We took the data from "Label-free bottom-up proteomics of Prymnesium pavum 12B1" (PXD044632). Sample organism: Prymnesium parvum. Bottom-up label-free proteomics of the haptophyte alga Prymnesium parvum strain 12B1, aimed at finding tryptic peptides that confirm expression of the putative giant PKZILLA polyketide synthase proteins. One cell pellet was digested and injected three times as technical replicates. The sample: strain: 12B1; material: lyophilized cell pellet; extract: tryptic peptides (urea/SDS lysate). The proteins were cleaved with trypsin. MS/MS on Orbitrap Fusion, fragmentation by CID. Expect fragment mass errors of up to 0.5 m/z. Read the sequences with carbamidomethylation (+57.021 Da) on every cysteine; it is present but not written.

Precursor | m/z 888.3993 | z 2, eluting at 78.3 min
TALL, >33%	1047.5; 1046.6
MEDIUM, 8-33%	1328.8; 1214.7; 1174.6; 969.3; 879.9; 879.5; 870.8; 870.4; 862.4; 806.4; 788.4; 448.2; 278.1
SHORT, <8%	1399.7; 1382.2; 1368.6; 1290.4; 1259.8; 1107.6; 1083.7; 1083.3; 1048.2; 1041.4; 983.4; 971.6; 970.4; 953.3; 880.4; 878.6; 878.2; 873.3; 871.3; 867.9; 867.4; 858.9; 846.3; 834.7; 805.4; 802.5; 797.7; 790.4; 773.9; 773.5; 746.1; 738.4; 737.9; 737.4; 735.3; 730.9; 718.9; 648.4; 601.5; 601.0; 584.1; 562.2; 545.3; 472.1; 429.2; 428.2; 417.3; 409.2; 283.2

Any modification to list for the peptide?
No, there is none to report.

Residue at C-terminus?
R (arginine).

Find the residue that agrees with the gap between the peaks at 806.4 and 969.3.
A difference of 162.9 is observed; it matches tyrosine (Y), residue mass 163.1.

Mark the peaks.
278.1 is b2, 448.2 is y4 or b4, 545.3 is b5-NH3, 562.2 is b5, 648.4 is y6, 735.3 is y7, 788.4 is y8-H2O, 790.4 is b7-NH3, 806.4 is y8, 879.5 is parent-H2O^2+, 953.3 is b8-NH3, 969.3 is y9, 1041.4 is b9, 1083.7 is y10, 1214.7 is y11, 1328.8 is y12 or b12, 1399.7 is y13

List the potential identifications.
  YNVANMNYASSISDAR	high, 99%